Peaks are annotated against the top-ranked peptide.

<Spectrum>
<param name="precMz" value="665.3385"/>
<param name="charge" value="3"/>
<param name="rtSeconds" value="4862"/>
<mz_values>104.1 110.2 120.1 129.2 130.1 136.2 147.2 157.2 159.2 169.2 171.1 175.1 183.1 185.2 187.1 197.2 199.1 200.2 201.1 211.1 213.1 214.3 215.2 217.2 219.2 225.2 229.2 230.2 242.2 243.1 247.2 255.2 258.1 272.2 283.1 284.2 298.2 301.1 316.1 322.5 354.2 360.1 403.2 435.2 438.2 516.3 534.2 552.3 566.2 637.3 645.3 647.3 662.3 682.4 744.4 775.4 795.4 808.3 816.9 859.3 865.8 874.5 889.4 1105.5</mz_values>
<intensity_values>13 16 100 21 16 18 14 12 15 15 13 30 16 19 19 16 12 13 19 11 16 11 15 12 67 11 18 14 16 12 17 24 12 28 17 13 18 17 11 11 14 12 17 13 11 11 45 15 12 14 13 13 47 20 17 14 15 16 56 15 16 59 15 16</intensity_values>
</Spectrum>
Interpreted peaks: 104.1 imm. M, 120.1 imm. F, 136.2 imm. Y, 175.1 y(1), 219.2 a(2), 247.2 b(2), 255.2 y(2)-NH3, 272.2 y(2), 403.2 y(3), 534.2 y(4), 645.3 y(5)-NH3, 662.3 y(5), 775.4 y(6), 816.9 y(13)++, 874.5 y(14)++, 889.4 y(7), 1105.5 b(9)
Shortlist:
  FVDYRPVLDNLQMMPR, 99%
Modified residues: none; Theoretical neutral mass: 1992.9914 Da; Explained intensity: 46%; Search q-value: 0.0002; Protein match: Lipoprotein (SPN3US_0159, G5DEQ2); Location: 49-64; Taxon: Salmonella phage; Precursor neutral mass: 1992.994 Da; Stretches of unproven order: F1-V2, Y4-D9

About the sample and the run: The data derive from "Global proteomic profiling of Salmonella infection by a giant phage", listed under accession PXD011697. Sample origin: Salmonella phage SPN3US. Experimental condition: material: cells; medium: M9CA medium with glucose. Enzyme used for proteolysis: trypsin. Mass spectrometer: Orbitrap Fusion Lumos. Fragment masses are of low resolution, good to about 0.5 m/z.